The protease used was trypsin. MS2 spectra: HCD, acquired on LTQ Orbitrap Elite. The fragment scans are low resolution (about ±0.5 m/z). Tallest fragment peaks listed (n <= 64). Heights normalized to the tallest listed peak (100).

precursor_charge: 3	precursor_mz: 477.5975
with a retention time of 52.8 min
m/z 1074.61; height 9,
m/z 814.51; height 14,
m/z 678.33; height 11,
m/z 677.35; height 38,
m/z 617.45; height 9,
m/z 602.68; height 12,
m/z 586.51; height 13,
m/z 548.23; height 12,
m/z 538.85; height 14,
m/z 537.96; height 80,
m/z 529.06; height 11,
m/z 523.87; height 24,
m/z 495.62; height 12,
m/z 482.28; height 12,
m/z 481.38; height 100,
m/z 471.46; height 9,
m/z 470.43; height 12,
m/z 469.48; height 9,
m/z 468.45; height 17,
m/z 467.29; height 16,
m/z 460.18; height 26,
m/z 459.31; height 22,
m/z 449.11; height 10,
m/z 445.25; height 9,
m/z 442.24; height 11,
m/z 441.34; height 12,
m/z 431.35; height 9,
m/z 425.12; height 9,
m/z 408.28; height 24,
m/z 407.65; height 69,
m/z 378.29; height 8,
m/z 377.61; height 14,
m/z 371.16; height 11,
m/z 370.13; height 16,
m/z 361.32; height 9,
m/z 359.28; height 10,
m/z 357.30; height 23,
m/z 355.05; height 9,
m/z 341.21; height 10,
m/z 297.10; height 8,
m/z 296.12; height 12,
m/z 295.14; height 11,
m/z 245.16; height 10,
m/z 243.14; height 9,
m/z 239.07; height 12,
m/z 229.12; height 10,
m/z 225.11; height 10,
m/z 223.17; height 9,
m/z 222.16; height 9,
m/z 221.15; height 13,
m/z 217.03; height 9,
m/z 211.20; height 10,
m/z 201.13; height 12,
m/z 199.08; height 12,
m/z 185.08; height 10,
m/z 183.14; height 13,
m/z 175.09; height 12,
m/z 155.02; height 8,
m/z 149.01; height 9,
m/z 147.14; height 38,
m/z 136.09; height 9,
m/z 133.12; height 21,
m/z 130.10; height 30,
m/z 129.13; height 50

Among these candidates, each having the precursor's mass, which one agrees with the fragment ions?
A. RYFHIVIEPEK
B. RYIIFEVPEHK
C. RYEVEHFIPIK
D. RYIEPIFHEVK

Final answer: C, RYEVEHFIPIK. b and y ions matched in the spectrum: 6 for A, 3 for B, 16 for C and 4 for D.

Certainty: secure
Ion assignments:
b7(2+) 481.38
b8(2+) 537.96
b6(2+) 407.65
a1 or y1-H2O 129.13
y1 147.14
b5 677.35
y3 357.30
b6 814.51
b9(2+) 586.51
y4 470.43
b4 548.23
b5 isotope 678.33
b3(2+) 225.11
b8 1074.61
y5 617.45
imm Y 136.09